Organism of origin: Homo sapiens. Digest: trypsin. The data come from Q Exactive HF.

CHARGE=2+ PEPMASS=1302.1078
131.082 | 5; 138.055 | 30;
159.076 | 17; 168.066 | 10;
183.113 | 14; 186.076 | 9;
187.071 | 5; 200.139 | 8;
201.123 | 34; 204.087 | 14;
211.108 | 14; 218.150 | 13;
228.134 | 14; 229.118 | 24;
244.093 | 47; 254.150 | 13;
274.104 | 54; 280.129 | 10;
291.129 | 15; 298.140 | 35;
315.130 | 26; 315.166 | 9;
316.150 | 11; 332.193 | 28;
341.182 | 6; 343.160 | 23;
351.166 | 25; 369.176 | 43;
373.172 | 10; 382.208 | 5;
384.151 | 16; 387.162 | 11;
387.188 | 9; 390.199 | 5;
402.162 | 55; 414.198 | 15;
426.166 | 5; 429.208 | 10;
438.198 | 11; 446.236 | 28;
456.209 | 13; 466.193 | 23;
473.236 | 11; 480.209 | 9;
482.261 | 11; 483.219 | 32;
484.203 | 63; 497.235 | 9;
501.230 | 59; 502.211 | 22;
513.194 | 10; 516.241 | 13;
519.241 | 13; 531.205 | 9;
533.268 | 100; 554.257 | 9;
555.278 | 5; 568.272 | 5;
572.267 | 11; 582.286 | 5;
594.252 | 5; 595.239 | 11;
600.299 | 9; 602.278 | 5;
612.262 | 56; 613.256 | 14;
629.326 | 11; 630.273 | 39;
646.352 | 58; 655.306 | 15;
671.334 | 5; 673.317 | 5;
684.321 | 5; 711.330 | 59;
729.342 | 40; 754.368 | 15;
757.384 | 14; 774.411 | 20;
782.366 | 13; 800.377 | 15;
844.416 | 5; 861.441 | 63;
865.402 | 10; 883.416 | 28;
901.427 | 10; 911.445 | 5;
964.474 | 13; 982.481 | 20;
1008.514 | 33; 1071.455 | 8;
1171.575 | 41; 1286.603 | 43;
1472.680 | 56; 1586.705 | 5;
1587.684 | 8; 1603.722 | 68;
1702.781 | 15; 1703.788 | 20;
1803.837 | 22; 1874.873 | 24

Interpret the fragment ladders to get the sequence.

From precursor m/z 1302.1078 and charge 2+, the neutral mass comes to 2602.201 Da.

y ladder from the C-terminus, baseline water + proton = 19.018:
y2 218.150: +199.132 = a mass that would fit A + K
y3 332.193: +114.043 = N
y4 446.236: +114.043 = N
y5 533.268: +87.032 = S
y6 646.352: +113.084 = L/I
y7 774.411: +128.059 = Q
y8 861.441: +87.030 = S
y9 1008.514: +147.073 = F
y10 1171.575: +163.061 = Y
y11 1286.603: +115.028 = D
y12 1472.680: +186.077 = W
y13 1603.722: +131.042 = M
y14 1702.781: +99.059 = V
y15 1803.837: +101.056 = T
y16 1874.873: +71.036 = A
Final y -> MH+: 728.34 = unidentified residues

Start at 1.007 (a proton) and follow the b series from the N-terminus:
b2 229.118: +228.111 = a mass that would fit D + L/I, or E + V, or M + P
b3 316.150: +87.032 = S
b4 387.188: +71.038 = A
b5 502.211: +115.023 = D
b6 630.273: +128.062 = Q
b7 729.342: +99.069 = V
b8 800.377: +71.035 = A
b9 901.427: +101.050 = T

Putting the steps together: [228.111 Da]SADQVATVMWDYFSQLSNN[199.132 Da]. This is not a full sequence. Leu and Ile weigh the same, so both are written L.

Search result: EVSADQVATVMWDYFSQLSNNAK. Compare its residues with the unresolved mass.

EV weighs 228.111, for the gap of 228.111.
AK weighs 199.132, for the gap of 199.132.
Its calculated mass is 2602.201 Da, and the precursor gives 2602.201.

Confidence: 99%
Peak assignments: 218.150 = y2, 332.193 = y3, 446.236 = y4, 533.268 = y5, 646.352 = y6, 774.411 = y7, 861.441 = y8, 1008.514 = y9, 1171.575 = y10, 1286.603 = y11, 1472.680 = y12, 1603.722 = y13, 1702.781 = y14, 1803.837 = y15, 1874.873 = y16, 229.118 = b2, 316.150 = b3, 387.188 = b4, 502.211 = b5, 630.273 = b6, 729.342 = b7, 800.377 = b8, 901.427 = b9, 200.139 = y2-18, 315.166 = y3-17, 429.208 = y4-17, 516.241 = y5-17, 629.326 = y6-17, 757.384 = y7-17, 844.416 = y8-17, 1586.705 = y13-17, 211.108 = b2-18, 298.140 = b3-18, 369.176 = b4-18, 484.203 = b5-18, 612.262 = b6-18, 711.330 = b7-18, 782.366 = b8-18, 883.416 = b9-18, 982.481 = b10-18, 201.123 = a2, 602.278 = a6, 131.082 = int SA-28, 159.076 = int SA, 187.071 = int AD, 228.134 = int QV, 244.093 = int DQ, 274.104 = int SAD, 315.130 = int ADQ, 343.160 = int DQV, 373.172 = int VSAD, 387.162 = int SNNA, 402.162 = int SADQ, 414.198 = int ADQV, 426.166 = int DYF, 1703.788 = y14 13C